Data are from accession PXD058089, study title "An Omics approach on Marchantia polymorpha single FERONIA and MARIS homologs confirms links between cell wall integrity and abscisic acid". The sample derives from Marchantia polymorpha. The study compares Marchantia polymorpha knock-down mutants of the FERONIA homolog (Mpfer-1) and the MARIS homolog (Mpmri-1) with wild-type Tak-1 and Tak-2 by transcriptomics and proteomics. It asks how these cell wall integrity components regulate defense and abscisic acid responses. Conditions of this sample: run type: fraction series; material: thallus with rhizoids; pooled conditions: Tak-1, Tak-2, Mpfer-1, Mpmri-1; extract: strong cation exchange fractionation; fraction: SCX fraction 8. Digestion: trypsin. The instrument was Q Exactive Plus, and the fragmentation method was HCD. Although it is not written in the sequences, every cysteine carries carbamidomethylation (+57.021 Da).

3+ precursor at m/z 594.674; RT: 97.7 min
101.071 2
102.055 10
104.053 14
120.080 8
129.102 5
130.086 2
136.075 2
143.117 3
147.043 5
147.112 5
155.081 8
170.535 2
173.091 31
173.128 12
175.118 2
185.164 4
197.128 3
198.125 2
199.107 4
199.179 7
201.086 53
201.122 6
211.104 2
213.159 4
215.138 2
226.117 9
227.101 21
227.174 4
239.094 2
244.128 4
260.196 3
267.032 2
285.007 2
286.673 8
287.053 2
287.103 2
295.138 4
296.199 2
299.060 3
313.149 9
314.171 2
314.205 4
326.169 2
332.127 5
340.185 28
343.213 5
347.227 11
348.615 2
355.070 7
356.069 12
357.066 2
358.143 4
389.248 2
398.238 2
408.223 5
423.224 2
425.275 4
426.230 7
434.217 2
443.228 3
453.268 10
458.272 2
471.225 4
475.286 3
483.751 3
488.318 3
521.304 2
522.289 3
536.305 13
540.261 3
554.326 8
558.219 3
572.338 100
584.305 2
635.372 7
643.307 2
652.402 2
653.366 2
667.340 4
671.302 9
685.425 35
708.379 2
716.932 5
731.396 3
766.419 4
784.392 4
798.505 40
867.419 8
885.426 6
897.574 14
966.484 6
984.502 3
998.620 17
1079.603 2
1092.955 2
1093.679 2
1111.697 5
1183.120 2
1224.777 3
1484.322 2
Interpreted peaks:
101.071 imm Q
102.055 imm E
104.053 imm M
129.102 y1-H2O
130.086 y1-NH3
147.112 y1
173.091 a2
173.128 TV-CO internal
185.164 VI-CO internal
197.128 LT-H2O internal
198.125 PQ-CO internal
199.107 PE-CO internal
199.179 LL-CO internal
201.086 b2
201.122 TV internal
213.159 VI internal
215.138 LT internal
226.117 PQ internal
227.101 PE internal
227.174 LL internal
260.196 y2
286.673 y5 2+
295.138 PQS-H2O internal
313.149 PQS internal
314.205 LTV internal
332.127 b3
340.185 PEL internal
343.213 y6 2+
347.227 y3
358.143 EMP internal
426.230 LPQS internal
453.268 PELL internal
471.225 MPEL internal
475.286 y4
554.326 y5-H2O
558.219 b5
572.338 y5
643.307 a6
671.302 b6
685.425 y6
716.932 y13-H2O 2+
784.392 b7
798.505 y7
867.419 b8-H2O
885.426 b8
897.574 y8
966.484 b9-H2O
984.502 b9
998.620 y9
1111.697 y10
1224.777 y11
Sequence: AEMPELLTVILPQSLK (almost certain)
Formula: C81H140N18O24S
Share of listed intensity explained: 78%
Bond coverage: 13 of 15
Neutral mass: 1781.000 Da
Order not fixed by the main ion series: A1-E2, P4-E5